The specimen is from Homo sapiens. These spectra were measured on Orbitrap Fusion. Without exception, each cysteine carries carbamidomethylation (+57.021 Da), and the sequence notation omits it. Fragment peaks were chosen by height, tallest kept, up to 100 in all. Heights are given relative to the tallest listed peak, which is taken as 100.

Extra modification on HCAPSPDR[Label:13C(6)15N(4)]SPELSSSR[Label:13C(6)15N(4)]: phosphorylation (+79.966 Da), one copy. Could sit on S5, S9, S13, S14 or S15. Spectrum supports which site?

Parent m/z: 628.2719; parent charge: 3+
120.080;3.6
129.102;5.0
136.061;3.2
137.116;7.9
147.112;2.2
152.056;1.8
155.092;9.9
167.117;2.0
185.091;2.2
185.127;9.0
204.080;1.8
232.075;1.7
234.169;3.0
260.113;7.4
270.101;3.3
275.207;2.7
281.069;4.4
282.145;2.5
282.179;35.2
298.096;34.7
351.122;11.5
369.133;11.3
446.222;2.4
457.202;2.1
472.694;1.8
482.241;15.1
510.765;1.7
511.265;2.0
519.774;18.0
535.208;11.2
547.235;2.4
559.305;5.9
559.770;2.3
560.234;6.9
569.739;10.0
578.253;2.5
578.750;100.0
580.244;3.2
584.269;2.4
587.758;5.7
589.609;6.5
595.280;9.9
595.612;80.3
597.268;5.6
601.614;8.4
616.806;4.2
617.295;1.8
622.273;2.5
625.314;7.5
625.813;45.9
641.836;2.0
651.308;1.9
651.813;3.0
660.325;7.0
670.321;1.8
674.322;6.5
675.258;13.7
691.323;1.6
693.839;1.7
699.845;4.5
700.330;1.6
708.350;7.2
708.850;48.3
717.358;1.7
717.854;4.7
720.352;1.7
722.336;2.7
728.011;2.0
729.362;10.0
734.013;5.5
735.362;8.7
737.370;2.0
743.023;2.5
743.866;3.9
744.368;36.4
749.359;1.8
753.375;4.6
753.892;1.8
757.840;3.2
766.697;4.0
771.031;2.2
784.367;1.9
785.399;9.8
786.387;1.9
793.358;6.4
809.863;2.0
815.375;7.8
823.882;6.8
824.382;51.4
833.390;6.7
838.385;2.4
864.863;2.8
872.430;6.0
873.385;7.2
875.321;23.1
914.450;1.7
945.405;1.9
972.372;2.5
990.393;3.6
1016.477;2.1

Evidence: y9++ at 519.774, y11++ at 625.813 and y8 at 872.430. Fits S5. Does not fit S9. The ion evidence from y9++ at 519.774, y11++ at 625.813 and y7 at 785.399 matches a modified S5 and not a modification on S13. S5, not S14, is consistent with y9++ at 519.774, y11++ at 625.813 and y7 at 785.399. Result: site S5, HCAPS[Phospho]PDR[Label:13C(6)15N(4)]SPELSSSR[Label:13C(6)15N(4)].

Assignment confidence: 0.99
Peak annotations: 185.127 y1, 446.222 y4, 559.305 y5, 785.399 y7, 872.430 y8, 519.774 y9++, 625.813 y11++, 757.840 y13++, 793.358 y14++, 298.096 b2, 369.133 b3, 167.117 y1-H2O, 510.765 y9-H2O++, 511.265 y9-NH3++, 616.806 y11-H2O++, 617.295 y11-NH3++, 660.325 y12-H3PO4++, 708.850 y13-H3PO4++, 744.368 y14-H3PO4++, 824.382 y15-H3PO4++, 864.863 y15-NH3++, 351.122 b3-H2O, 535.208 b5-H3PO4, 457.202 b8-H3PO4++, 270.101 a2, 595.612 prec-H3PO4+++, 622.273 prec-H2O+++, 185.091 SP internal, 204.080 CA-CO internal, 232.075 CA internal, 282.145 DR[Label:13C(6)15N(4)] internal